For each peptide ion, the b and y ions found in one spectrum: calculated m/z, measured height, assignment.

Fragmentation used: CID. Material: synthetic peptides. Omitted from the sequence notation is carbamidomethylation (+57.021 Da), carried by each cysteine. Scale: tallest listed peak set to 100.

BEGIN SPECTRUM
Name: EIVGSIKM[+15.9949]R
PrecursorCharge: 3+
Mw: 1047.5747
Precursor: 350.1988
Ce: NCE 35
          m/e  norm. int. %           Ion
=========================================
      175.119           3.0            y1
      243.134           0.4            b2
      282.170           5.2          y4++
      322.154          16.4            y2
      325.686          11.6          y5++
      354.197         100.0          y6++
      364.221           0.2          b7++
      399.224           1.8            b4
      403.731          28.1          y7++
      437.739           1.0          b8++
      450.249           5.2            y3
      460.273           1.1          y8++
      486.256           0.5            b5
      563.333           0.5            y4
      599.340           0.1            b6
      650.365           0.1            y5
      707.387           3.2            y6
      727.435           0.1            b7
END SPECTRUM

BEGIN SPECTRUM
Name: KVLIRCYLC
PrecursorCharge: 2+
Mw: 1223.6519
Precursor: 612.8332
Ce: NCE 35
          m/e  norm. int. %           Ion
=========================================
      179.048           5.1            y1
      228.171           5.7            b2
      292.133          10.5            y2
      341.255           4.6            b3
      386.167           2.7          y5++
      442.710           1.4          y6++
      454.339          11.9            b4
      455.196           5.5            y3
      467.271          12.1          b7++
      499.252          18.1          y7++
      523.813         100.0          b8++
      548.786           9.2          y8++
      770.471           3.4            b6
      771.328          26.3            y5
      884.412          15.2            y6
      933.534          27.7            b7
      997.496          83.5            y7
     1046.618          44.0            b8
     1096.564          53.5            y8
END SPECTRUM

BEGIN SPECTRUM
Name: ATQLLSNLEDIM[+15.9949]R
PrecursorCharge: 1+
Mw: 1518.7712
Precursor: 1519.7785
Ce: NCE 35
          m/e  norm. int. %           Ion
=========================================
      435.238          60.2            y3
      527.319           9.7            b5
      550.265          54.4            y4
      614.351          13.3            b6
      679.308           8.0            y5
      728.394          53.2            b7
      792.392          20.0            y6
      841.478          85.4            b8
      906.435          10.2            y7
      970.520          44.4            b9
      993.467          20.6            y8
     1085.547          87.5           b10
     1106.551          19.1            y9
     1198.631         100.0           b11
     1219.635          29.2           y10
     1345.667          16.6           b12
     1347.694          23.1           y11
     1448.741          17.7           y12
END SPECTRUM

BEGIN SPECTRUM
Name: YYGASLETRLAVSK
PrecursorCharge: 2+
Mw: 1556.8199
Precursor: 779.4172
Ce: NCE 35
          m/e  norm. int. %           Ion
=========================================
      234.145          18.1            y2
      327.134          12.0            b2
      333.213          14.7            y3
      384.155          26.3            b3
      387.745           1.7          y7++
      404.250          14.3            y4
      452.267           1.5          y8++
      455.193           5.2            b4
      517.334          11.4            y5
      521.254           4.3          b9++
      542.225           4.1            b5
      552.325           6.7         y10++
      577.796           7.9         b10++
      587.843          14.0         y11++
      613.314           7.5         b11++
      616.354          75.1         y12++
      655.309           4.2            b6
      673.436          13.8            y6
      697.886          40.9         y13++
      706.364           4.4         b13++
      774.483           9.0            y7
      784.351           0.8            b7
      885.399           8.5            b8
      903.526          49.8            y8
     1016.610          29.5            y9
     1041.500          19.5            b9
     1103.642          62.5           y10
     1154.584          15.4           b10
     1174.679           8.8           y11
     1225.621          50.0           b11
     1231.700          50.6           y12
     1324.690         100.0           b12
     1394.764           3.0           y13
     1411.722          23.2           b13
END SPECTRUM

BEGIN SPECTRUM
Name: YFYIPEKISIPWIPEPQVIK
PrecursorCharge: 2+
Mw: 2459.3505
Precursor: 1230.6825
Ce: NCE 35
          m/e  norm. int. %           Ion
=========================================
      474.202           5.8            b3
      487.324           1.4            y4
      584.377          13.0            y5
      587.286           1.3            b4
      603.848           0.7         y10++
      660.390           0.4         y11++
      676.368           0.4         b11++
      684.339           0.8            b5
      713.419           1.0            y6
      760.448           0.8         y13++
      769.408           1.1         b12++
      810.472          37.8            y7
      813.382           2.1            b6
      824.495           0.9         y14++
      874.477           1.6         b14++
      889.017           0.5         y15++
      923.556           6.6            y8
      937.543          14.6         y16++
      941.477           2.7            b7
      987.524           0.9         b16++
     1051.553           1.5         b17++
     1054.561          14.5            b8
     1075.617           5.2         y18++
     1101.088           2.1         b18++
     1109.635           3.4            y9
     1141.593           9.6            b9
     1157.630           3.7         b19++
     1206.688         100.0           y10
     1254.677          21.1           b10
     1319.772           8.1           y11
     1351.730           1.0           b11
     1406.804          19.9           y12
     1519.888           9.6           y13
     1537.809           2.5           b12
     1647.983           3.8           y14
     1650.893          20.7           b13
     1747.946           0.7           b14
     1777.026           1.0           y15
     1874.079          21.1           y16
     1876.988           5.4           b15
     1974.041           0.1           b16
     1987.163           0.3           y17
END SPECTRUM

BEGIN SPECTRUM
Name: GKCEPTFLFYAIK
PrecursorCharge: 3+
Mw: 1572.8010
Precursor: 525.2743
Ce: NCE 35
          m/e  norm. int. %           Ion
=========================================
      166.121           0.3          y3++
      186.124           6.8            b2
      238.102           0.2          b4++
      247.652           1.7          y4++
      260.197           7.7            y2
      321.186          11.3          y5++
      331.234           6.6            y3
      337.152          18.0          b6++
      346.154           3.3            b3
      377.729          42.5          y6++
      410.687          36.2          b7++
      451.263          59.9          y7++
      467.229          89.5          b8++
      475.197          11.4            b4
      494.297          31.4            y4
      501.787          10.8          y8++
      540.763          21.3          b9++
      550.313          13.5          y9++
      572.250           3.8            b5
      614.834           5.0         y10++
      622.294           6.3         b10++
      641.366         100.0            y5
      657.813          19.9         b11++
      673.297          60.2            b6
      694.850           4.9         y11++
      714.355          23.4         b12++
      754.450          49.4            y6
      758.897           2.8         y12++
      820.366          20.4            b7
      901.518          18.3            y7
      933.450           4.9            b8
     1002.566           0.9            y8
     1080.518           0.8            b9
     1243.582           0.2           b10
END SPECTRUM

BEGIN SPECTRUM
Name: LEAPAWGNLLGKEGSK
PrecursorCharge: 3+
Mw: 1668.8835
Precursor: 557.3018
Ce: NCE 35
          m/e  norm. int. %           Ion
=========================================
      234.145           0.2            y2
      243.134          83.6            b2
      291.166           1.6            y3
      303.166           0.5          y6++
      314.171          33.4            b3
      359.708           1.3          y7++
      411.224           1.6            b4
      416.250           0.7          y8++
      420.209           1.9            y4
      473.272           2.0          y9++
      482.261           3.5            b5
      501.783           9.0         y10++
      548.304           6.2            y5
      594.822          11.7         y11++
      605.325           5.7            y6
      625.848           0.8         b12++
      630.341          14.0         y12++
      668.340           2.8            b6
      690.370           3.3         b13++
      718.409           4.0            y7
      725.362           1.3            b7
      762.396           1.6         b15++
      778.907         100.0         y15++
      831.493           0.7            y8
      839.405           1.6            b8
      945.536           0.5            y9
      952.489           1.2            b9
     1002.558           0.9           y10
     1065.573           0.2           b10
     1122.594           0.1           b11
     1188.637           0.4           y11
     1250.689           0.1           b12
     1259.674           0.2           y12
END SPECTRUM

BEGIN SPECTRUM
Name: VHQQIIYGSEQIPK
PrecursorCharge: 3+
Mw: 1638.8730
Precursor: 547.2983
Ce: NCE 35
          m/e  norm. int. %           Ion
=========================================
      179.128           0.1          y3++
      183.100           0.5          b3++
      237.135           0.8            b2
      243.158           0.7          y4++
      244.166          24.4            y2
      247.130           0.1          b4++
      303.672           6.6          b5++
      351.195           5.3          y6++
      357.250           5.1            y3
      360.214          31.0          b6++
      365.193           0.8            b3
      379.706           5.4          y7++
      441.745          33.5          b7++
      461.237          31.2          y8++
      470.256          15.3          b8++
      485.308           4.2            y4
      493.252           3.9            b4
      513.772           6.3          b9++
      517.779           5.4          y9++
      574.322           0.6         y10++
      578.293           4.6         b10++
      606.336          29.6            b5
      614.351           5.4            y5
      638.351           0.6         y11++
      642.323          16.7         b11++
      698.865         100.0         b12++
      701.383          10.4            y6
      702.380           3.1         y12++
      719.420          26.3            b6
      747.391           6.6         b13++
      758.404          32.9            y7
      882.483           5.7            b7
      921.468          34.4            y8
      939.505           0.9            b8
     1026.537           0.1            b9
     1034.552           1.6            y9
     1147.636           0.1           y10
     1155.579           0.1           b10
     1283.638           0.2           b11
END SPECTRUM